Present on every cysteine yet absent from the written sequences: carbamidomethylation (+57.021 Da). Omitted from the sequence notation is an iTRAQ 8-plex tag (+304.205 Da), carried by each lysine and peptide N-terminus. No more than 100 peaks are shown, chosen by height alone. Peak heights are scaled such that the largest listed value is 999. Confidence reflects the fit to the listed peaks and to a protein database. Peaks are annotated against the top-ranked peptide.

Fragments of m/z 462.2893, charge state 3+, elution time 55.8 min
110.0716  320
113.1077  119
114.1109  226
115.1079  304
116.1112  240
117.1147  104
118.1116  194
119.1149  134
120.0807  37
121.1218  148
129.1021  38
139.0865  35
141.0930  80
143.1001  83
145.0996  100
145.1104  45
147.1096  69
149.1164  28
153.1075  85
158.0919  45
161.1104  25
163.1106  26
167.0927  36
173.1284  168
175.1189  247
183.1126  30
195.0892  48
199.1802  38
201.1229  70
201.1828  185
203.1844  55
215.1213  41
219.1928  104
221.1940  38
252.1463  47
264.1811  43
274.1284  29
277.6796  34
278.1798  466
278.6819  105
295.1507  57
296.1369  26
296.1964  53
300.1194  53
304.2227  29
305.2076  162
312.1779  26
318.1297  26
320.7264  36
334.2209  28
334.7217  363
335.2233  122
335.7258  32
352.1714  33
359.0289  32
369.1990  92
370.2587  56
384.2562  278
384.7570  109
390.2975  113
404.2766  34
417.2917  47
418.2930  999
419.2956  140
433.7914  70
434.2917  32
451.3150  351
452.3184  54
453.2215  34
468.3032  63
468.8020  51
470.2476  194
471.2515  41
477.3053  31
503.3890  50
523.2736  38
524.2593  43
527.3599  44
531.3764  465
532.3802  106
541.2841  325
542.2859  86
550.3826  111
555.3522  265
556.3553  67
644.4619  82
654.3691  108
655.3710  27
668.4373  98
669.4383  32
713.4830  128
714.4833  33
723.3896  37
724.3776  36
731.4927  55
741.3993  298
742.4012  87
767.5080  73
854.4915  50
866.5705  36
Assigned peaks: 110.0716 Imm-H, 113.1077 tag reporter, 114.1109 tag reporter, 115.1079 tag reporter, 116.1112 tag reporter, 117.1147 tag reporter, 118.1116 tag reporter, 119.1149 tag reporter, 121.1218 tag reporter, 158.0919 y1-NH3+, 167.0927 internal GH-CO, 173.1284 internal IS-CO, 175.1189 y1+, 183.1126 internal IS-H2O, 195.0892 internal GH, 201.1229 internal IS, 295.1507 y2-NH3+, 296.1369 internal TGH, 312.1779 y2+, 352.1714 y3-NH3+, 369.1990 y3+, 390.2975 a1+, 418.2930 b1+, 419.2956 b1+ isotope, 453.2215 y4-NH3+, 470.2476 y4+, 471.2515 y4+ isotope, 503.3890 a2+, 523.2736 y5-H2O+, 524.2593 y5-NH3+, 531.3764 b2+, 532.3802 b2+ isotope, 541.2841 y5+, 542.2859 y5+ isotope, 644.4619 b3+, 654.3691 y6+, 655.3710 y6+ isotope, 713.4830 b4-H2O+, 714.4833 b4-H2O+ isotope, 723.3896 y7-H2O+, 724.3776 y7-NH3+, 731.4927 b4+, 741.3993 y7+, 742.4012 y7+ isotope, 854.4915 y8+
Match: ILISLATGHR, 99%
Formula: C55[13C]7H109N18[15N]O16
Monoisotopic mass: 1383.8505 Da
Precursor mass error: -3.2 ppm
Share of listed intensity explained: 57%
Cleavages seen: 9 of 9
Protein match: Annexin A6 (ANXA6, P08133)
Precursor neutral mass: 1383.846 Da

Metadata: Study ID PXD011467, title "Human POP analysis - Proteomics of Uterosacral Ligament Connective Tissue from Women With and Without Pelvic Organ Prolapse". Sample from Homo sapiens. Conditions of this sample: material: uterosacral ligament connective tissue. The digest was prepared with trypsin. Instrument for these spectra: Q Exactive.